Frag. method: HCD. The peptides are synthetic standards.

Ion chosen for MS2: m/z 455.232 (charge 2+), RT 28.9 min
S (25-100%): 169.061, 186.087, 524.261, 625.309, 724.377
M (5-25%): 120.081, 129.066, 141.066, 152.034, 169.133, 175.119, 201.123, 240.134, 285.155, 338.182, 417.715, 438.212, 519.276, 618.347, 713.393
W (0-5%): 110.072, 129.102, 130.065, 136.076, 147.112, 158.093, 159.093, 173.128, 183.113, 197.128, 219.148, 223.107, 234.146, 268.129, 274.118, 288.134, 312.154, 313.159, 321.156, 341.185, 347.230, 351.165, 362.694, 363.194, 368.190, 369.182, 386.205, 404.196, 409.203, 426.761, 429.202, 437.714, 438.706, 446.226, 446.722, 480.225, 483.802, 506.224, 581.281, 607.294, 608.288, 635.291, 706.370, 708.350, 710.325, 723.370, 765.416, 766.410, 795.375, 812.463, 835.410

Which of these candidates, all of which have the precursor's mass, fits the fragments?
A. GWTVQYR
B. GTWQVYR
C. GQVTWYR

Candidate C: GQVTWYR.

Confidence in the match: secure, 98%
What each peak is:
| m/z | ion |
|---|---|
| 175.119 | y(1) |
| 338.182 | y(2) |
| 524.261 | y(3) |
| 625.309 | y(4) |
| 313.159 | y(4)++ |
| 724.377 | y(5) |
| 362.694 | y(5)++ |
| 186.087 | b(2) |
| 285.155 | b(3) |
| 386.205 | b(4) |
| 321.156 | y(2)-NH3 |
| 607.294 | y(4)-H2O |
| 608.288 | y(4)-NH3 |
| 706.370 | y(5)-H2O |
| 835.410 | y(6)-NH3 |
| 417.715 | y(6)-H2O++ |
| 169.061 | b(2)-NH3 |
| 268.129 | b(3)-NH3 |
| 368.190 | b(4)-H2O |
| 158.093 | a(2) |
| 446.226 | prec-H2O++ |
| 446.722 | prec-NH3++ |
| 173.128 | int. VT-CO |
| 183.113 | int. VT-H2O |
| 201.123 | int. VT |
| 288.134 | int. TW |
| 136.076 | imm. Y |
| 159.093 | imm. W |